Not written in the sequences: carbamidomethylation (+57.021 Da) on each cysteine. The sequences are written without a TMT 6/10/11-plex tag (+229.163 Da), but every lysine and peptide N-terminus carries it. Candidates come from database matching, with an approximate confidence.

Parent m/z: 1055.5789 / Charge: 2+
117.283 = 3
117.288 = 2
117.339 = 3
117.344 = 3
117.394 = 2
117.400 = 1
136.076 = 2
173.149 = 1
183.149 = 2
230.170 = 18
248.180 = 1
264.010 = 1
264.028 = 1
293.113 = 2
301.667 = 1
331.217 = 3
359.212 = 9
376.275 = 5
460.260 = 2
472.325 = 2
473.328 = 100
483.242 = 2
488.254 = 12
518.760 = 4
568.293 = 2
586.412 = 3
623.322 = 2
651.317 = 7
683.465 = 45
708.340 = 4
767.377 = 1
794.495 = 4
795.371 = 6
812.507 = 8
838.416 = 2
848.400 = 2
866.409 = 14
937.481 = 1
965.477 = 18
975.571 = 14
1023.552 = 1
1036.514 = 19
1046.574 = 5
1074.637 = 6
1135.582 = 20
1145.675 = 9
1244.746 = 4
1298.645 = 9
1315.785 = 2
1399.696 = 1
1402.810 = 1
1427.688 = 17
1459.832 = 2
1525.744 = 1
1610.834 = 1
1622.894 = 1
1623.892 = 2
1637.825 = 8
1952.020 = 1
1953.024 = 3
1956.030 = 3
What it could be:
  EEYGSAVAVYEPLPK | confident
Modifications: only the fixed ones
Molecular formula: C92[13C]8H154N18[15N]2O29
Error: +1.6 ppm
Explained intensity: 90%
Matched peaks:
m/z 376.28: y1
m/z 473.33: y2
m/z 586.41: y3
m/z 683.47: y4
m/z 812.51: y5
m/z 975.57: y6
m/z 1074.64: y7
m/z 1145.68: y8
m/z 1244.75: y9
m/z 1315.79: y10
m/z 1402.81: y11
m/z 1459.83: y12
m/z 1622.89: y13
m/z 359.21: b1
m/z 488.25: b2
m/z 651.32: b3
m/z 708.34: b4
m/z 795.37: b5
m/z 866.41: b6
m/z 965.48: b7
m/z 1036.51: b8
m/z 1135.58: b9
m/z 1298.65: b10
m/z 1427.69: b11
m/z 1637.83: b13
m/z 794.50: y5-H2O
m/z 848.40: b6-H2O
m/z 331.22: a1
m/z 460.26: a2
m/z 623.32: a3
m/z 767.38: a5
m/z 838.42: a6
m/z 937.48: a7
m/z 1399.70: a11
m/z 1046.57: prec-H2O(2+)
m/z 293.11: internal-EY
m/z 136.08: imm Y
m/z 230.17: whole tag
m/z 1623.89: y13 isotope

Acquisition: The sample was sourced from Oceanidesulfovibrio marinus. Sample details: run type: fraction series; strain: CS1; material: cells. Enzymatic digestion was performed using trypsin. The spectra come from Q Exactive Plus, and fragmentation was by HCD.